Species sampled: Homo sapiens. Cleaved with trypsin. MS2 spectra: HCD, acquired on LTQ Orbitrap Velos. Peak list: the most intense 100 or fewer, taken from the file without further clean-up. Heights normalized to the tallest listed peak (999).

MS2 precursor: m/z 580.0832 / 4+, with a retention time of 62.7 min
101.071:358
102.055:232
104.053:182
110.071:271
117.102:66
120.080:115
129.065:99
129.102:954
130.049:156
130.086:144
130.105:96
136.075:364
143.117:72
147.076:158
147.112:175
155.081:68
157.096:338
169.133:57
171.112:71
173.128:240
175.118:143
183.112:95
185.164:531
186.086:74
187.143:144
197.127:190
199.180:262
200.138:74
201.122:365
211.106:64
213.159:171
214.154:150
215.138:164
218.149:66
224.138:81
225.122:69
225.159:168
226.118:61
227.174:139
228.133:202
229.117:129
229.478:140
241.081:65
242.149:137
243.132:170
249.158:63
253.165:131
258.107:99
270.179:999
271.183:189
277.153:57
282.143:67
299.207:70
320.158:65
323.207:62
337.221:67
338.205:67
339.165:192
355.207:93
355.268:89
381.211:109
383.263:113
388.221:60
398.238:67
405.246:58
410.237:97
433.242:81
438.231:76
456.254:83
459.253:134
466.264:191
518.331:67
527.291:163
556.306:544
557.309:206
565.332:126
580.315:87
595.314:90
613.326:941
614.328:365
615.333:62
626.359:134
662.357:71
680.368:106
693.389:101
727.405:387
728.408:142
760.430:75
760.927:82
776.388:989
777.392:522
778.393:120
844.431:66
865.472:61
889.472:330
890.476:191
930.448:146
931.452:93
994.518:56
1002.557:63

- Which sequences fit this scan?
  IVQGLGVMPPKAGQTITVATHAK
Certainty: firm

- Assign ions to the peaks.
  101.071 -> imm. Q, 104.053 -> imm. M, 110.071 -> imm. H, 129.102 -> y1-H2O, 130.086 -> y1-NH3, 130.105 -> y1-H2O M+1, 147.112 -> y1, 185.164 -> a2, 200.138 -> y2-H2O, 201.122 -> y2-NH3, 213.159 -> b2, 218.149 -> y2, 228.133 -> internal GLG, 270.179 -> internal LGV, 271.183 -> internal LGV M+1, 323.207 -> b3-H2O, 355.207 -> y3, 381.211 -> b4-NH3, 398.238 -> b4, 456.254 -> y4, 527.291 -> y5, 626.359 -> y6, 680.368 -> b14-NH3++, 727.405 -> y7, 728.408 -> y7 M+1, 760.430 -> y15++, 760.927 -> y15++ M+1